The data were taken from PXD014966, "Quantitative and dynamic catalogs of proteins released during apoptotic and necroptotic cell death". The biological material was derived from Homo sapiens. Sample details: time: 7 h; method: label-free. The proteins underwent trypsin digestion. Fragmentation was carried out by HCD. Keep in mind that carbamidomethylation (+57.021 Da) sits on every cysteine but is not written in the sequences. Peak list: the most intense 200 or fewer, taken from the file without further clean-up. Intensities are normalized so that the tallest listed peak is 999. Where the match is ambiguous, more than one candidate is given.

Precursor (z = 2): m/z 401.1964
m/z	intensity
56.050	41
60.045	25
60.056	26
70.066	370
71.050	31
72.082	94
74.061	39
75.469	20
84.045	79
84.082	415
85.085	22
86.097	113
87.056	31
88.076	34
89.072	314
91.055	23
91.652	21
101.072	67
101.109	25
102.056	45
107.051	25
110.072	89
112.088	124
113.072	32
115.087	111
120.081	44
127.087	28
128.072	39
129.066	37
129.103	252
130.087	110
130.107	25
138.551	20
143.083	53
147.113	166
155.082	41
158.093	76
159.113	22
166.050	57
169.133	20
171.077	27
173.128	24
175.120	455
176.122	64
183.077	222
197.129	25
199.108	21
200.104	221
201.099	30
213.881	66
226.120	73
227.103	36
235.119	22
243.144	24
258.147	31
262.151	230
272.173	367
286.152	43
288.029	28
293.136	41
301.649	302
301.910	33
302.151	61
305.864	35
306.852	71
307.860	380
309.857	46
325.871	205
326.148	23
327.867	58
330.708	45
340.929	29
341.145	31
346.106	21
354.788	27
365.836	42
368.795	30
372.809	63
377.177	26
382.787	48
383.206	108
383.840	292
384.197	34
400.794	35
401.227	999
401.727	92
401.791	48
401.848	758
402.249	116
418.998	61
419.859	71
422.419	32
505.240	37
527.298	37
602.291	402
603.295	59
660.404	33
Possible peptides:
1. AQPQDSR: good, 95%
Elemental formula: C31H52N12O13
Cleavages seen: 5 of 6
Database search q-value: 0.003
Protein match: Splicing factor 3B subunit 2 (SF3B2, Q13435)
Location: 878-884
Protein's organism: Homo sapiens
Precursor neutral mass: 800.378 Da
Peak labels: 175.12: y1, 262.15: y2, 377.18: y3, 505.24: y4, 602.29: y5, 301.65: y5²⁺, 200.10: b2, 158.09: y1-NH3, 293.14: y5-NH3²⁺, 183.08: b2-NH3, 341.15: int. PQD, 60.05: imm S, 70.07: imm P, 84.05: imm Q-NH3, 101.07: imm Q, 112.09: imm R-NH3, 176.12: y1 isotope, 302.15: y5²⁺ isotope, 603.30: y5 isotope